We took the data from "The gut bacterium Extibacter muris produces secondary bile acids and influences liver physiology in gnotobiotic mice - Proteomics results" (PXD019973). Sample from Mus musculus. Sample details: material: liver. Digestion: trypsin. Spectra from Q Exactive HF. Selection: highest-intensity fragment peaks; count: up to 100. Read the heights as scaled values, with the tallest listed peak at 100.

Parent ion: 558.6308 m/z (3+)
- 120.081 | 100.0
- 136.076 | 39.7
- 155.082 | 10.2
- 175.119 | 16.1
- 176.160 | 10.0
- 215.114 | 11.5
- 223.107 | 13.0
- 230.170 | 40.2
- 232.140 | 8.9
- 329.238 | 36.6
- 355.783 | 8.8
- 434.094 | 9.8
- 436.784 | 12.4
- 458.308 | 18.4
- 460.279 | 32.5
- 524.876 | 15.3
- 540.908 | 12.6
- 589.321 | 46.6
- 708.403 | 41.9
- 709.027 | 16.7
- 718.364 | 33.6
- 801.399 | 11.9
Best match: (+229.16)-VMEETFSYLLGR (secure, 99%)
Chemical formula: C73[13C]4H121N16[15N]O22S
Matched intensity: 80%
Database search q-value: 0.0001
Protein: Arginase-1 (Arg1, Q61176)
Protein positions: 211-222
Organism: Mus musculus
Neutral mass: 1672.871 Da
Residues whose order the peaks leave open: T5-F6, S7-Y8
Peak assignments:
  175.119 y(1)
  232.140 y(2)
  458.308 y(4)
  708.403 y(6)
  329.238 b(1)
  460.279 b(2)
  589.321 b(3)
  718.364 b(4)
  215.114 y(2)-NH3
  801.399 b(5)-H2O
  120.081 F immonium
  136.076 Y immonium
  230.170 whole tag